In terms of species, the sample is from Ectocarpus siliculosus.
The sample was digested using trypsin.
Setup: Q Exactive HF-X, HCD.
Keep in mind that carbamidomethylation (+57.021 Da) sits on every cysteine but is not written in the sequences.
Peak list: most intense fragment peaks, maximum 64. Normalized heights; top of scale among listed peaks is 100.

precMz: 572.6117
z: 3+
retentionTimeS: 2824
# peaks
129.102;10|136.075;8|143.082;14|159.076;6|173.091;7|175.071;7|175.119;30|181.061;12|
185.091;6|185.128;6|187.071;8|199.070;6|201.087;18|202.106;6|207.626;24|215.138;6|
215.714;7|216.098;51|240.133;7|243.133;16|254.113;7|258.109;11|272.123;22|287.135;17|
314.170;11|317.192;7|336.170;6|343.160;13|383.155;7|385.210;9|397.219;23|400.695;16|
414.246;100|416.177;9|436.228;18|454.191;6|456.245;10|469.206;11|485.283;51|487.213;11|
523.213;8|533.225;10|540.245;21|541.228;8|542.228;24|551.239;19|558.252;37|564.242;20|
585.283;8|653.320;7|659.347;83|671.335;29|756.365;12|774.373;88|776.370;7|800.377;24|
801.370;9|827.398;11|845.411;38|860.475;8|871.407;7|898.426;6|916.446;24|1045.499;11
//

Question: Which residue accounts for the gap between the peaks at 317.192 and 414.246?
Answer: The distance between the peaks is 97.054, which fits the residue mass of proline (P), 97.053.

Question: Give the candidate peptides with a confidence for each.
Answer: SQAEAALEAADSSAPAAR [high, 99%]

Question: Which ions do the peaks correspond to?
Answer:
414.246  y4
774.373  y8
659.347  y7
216.098  b2
485.283  y5
845.411  y9
558.252  b6
175.119  y1
671.335  b7
207.626  y4^2+
800.377  b8
916.446  y10
397.219  y4-NH3
272.123  internal AEA
540.245  b6-H2O
201.087  internal AE
287.135  b3
243.133  internal LE
143.082  internal AA
343.160  internal AEAA
756.365  y8-H2O
314.170  internal ALE
258.109  internal AAD
1045.499  y11
487.213  b5
469.206  b5-H2O
827.398  y9-H2O
385.210  internal EAAL
416.177  b4
187.071  internal AD
541.228  b6-NH3
871.407  b9
653.320  b7-H2O
254.113  internal AEA-H2O
317.192  y3
240.133  internal APA
173.091  internal AE-CO
175.071  internal SS
215.138  internal LE-CO
185.128  internal AL
199.070  b2-NH3
159.076  internal SA

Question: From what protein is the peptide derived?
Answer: Mitochondrial Processing Peptidase alpha subunit (MPP, D8LCU2), residues 249 to 266.

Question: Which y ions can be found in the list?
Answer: y1, y3, y4, y5, y7, y8, y9, y10 and y11.